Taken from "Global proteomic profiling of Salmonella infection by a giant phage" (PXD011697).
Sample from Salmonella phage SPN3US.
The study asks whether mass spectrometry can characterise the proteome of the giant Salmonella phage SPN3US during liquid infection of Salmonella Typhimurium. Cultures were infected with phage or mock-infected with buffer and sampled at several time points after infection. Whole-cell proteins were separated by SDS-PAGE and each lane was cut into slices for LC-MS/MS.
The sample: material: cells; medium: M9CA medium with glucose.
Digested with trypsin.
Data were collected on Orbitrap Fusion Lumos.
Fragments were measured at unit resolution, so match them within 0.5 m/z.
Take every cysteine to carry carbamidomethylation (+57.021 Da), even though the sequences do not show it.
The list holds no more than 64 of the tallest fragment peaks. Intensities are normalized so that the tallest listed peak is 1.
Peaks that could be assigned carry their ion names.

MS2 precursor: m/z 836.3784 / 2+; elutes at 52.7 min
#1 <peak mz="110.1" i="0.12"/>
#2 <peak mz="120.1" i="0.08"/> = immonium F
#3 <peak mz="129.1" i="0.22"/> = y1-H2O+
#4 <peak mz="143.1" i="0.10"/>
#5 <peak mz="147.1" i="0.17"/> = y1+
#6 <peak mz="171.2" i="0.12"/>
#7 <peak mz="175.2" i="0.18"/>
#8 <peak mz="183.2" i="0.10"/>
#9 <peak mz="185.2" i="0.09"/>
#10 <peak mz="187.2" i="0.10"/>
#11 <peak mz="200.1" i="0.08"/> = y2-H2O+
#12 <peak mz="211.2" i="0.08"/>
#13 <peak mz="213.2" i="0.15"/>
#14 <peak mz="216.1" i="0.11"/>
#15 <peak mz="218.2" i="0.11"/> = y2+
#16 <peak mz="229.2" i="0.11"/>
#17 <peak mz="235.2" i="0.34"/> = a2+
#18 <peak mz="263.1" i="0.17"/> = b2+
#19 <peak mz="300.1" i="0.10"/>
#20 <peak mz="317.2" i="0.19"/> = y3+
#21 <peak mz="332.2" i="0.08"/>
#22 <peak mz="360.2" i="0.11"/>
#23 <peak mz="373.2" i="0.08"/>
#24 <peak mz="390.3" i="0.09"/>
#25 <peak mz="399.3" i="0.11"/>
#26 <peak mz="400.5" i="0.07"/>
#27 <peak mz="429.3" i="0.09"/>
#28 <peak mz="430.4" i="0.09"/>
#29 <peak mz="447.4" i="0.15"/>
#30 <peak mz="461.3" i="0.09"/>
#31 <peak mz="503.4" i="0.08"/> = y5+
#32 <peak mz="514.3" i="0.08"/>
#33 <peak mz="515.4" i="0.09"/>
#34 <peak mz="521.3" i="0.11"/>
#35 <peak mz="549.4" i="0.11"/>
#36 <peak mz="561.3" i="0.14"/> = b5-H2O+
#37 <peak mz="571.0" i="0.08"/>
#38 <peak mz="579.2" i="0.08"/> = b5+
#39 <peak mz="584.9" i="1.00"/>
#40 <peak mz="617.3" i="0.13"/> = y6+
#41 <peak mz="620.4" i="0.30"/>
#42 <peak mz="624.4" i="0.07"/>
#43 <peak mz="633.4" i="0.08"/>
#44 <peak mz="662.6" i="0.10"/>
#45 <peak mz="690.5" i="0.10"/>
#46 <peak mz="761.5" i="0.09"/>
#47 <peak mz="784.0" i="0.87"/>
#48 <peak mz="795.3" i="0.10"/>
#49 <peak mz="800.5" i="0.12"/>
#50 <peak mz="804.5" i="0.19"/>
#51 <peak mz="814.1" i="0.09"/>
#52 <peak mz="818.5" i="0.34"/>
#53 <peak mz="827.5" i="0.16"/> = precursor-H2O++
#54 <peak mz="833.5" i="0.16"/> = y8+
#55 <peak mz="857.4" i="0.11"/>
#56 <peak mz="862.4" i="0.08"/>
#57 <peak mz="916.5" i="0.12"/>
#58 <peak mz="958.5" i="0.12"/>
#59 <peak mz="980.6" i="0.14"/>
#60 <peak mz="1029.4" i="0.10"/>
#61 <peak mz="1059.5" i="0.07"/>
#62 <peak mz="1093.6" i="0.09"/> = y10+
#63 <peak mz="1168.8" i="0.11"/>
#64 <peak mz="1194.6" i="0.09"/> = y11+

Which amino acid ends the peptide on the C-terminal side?
K (lysine).

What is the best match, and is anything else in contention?
DFSQTLM[Oxidation]SENGEVAK
Posterior probability: 99%

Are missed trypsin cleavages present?
It has none.

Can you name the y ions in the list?
y1, y2, y3, y5, y6, y8, y10 and y11.

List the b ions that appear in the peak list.
b2 and b5.

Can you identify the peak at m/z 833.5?
The peak at m/z 833.5 belongs to y8+, i.e. the last 8 residues (SENGEVAK), charge 1+.